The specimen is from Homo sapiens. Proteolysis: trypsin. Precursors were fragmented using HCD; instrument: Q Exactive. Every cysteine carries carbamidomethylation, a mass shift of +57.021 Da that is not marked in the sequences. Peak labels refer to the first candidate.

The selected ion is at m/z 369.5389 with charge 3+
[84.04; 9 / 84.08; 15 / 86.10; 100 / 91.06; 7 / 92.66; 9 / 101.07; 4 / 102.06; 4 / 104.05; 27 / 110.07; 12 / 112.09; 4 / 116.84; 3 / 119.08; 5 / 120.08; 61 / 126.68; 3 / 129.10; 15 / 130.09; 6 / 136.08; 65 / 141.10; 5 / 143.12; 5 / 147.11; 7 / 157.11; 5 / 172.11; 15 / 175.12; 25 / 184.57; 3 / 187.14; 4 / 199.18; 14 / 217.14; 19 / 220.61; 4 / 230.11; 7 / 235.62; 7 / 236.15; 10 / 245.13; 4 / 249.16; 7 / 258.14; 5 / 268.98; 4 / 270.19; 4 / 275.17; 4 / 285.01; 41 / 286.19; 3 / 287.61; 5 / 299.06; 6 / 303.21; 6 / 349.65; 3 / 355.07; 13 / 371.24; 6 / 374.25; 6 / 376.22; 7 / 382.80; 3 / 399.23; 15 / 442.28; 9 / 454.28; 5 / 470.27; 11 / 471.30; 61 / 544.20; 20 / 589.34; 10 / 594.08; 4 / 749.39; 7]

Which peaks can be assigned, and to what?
{"175.12": "y1 +R", "303.21": "y2 +K", "374.25": "y3 +A", "471.30": "y4 +P", "236.15": "y4 2+", "749.39": "y6 +YD", "245.13": "b2 +ML", "157.11": "y1-H2O", "286.19": "y2-NH3", "454.28": "y4-NH3", "217.14": "a2", "84.08": "immonium K-NH3", "86.10": "immonium L/I", "104.05": "immonium M", "112.09": "immonium R-NH3", "136.08": "immonium Y"}

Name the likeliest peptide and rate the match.
1) MLIYDPAKR (very strong)

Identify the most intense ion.
Peak at m/z 86.10, assigned immonium L/I: the immonium ion of leucine or isoleucine.

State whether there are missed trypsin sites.
1: after K8.

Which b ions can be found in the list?
b2.